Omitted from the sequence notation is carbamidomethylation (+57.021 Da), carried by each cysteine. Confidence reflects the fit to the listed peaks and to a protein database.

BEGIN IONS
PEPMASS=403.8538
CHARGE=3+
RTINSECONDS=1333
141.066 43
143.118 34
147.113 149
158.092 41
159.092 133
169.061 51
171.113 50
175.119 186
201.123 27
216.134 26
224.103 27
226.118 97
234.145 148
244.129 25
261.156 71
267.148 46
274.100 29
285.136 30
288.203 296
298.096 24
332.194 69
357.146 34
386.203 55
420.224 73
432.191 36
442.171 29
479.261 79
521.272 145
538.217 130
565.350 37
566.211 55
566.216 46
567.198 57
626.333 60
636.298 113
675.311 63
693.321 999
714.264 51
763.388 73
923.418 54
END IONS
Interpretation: QGTCHFFANK (secure, 99%)
Precursor error: -0.1 ppm
Matched intensity: 23%
Backbone bonds with an ion: 7 of 9
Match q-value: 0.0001
Species: Homo sapiens
Annotation:
147.11 y1
158.09 a2
169.06 b2-NH3
244.13 y2-NH3
261.16 y2
332.19 y3
357.15 b6-H2O++
479.26 y4
566.22 b5-H2O
567.20 b5-NH3
626.33 y5
714.26 b6-NH3
763.39 y6
923.42 y7
Probable second peptide in the scan: IGDTWSK [z=2] - b2 171.11, y2 234.15, y3 420.22, y4 521.27, y5 636.30, y6 693.32

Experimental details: The biological source of the sample is Homo sapiens. Experimental condition: material: laser-microdissected glomeruli (FFPE kidney biopsy); clinical group: dense deposit disease. Proteins were subjected to digestion with trypsin.